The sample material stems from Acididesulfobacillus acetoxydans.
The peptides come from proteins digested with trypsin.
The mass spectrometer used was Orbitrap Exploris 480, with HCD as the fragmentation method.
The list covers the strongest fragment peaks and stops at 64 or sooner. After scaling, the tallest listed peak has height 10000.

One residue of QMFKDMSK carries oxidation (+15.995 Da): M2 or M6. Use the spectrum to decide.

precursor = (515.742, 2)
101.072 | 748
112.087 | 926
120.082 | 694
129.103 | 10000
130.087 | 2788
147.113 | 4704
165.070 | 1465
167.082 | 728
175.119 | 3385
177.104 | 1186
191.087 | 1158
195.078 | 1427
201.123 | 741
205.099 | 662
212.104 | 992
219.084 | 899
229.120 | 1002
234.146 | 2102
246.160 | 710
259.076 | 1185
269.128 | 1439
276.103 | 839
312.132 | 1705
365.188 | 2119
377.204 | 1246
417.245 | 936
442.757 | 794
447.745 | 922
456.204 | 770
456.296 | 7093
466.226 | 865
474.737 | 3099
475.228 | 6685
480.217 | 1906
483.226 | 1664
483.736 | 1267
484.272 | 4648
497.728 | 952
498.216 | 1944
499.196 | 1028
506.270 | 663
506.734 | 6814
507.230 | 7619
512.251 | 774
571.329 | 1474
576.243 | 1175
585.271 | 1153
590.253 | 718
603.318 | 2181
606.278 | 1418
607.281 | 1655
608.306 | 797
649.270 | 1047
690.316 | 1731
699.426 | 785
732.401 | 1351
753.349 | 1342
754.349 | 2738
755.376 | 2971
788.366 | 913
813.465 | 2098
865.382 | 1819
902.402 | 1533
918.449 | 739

The modification is located at M2, i.e. QM[Oxidation]FKDMSK. Checked against y3+ at 365.188, y4+ at 480.217 and y6+ at 755.376: M2 fits, no fit for M6.

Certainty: 0.99
Peaks accounted for:
ion	m/z
a1+	101.072
F immonium	120.082
y1-H2O+	129.103
y1-NH3+	130.087
y1+	147.113
b2-CH4SO+	212.104
y2+	234.146
b2-NH3+	259.076
b2+	276.103
y3+	365.188
y4+	480.217
precursor-H2O++	506.734
precursor-NH3++	507.230
y5+	608.306
b5-NH3+	649.270
y6+	755.376
y7+	902.402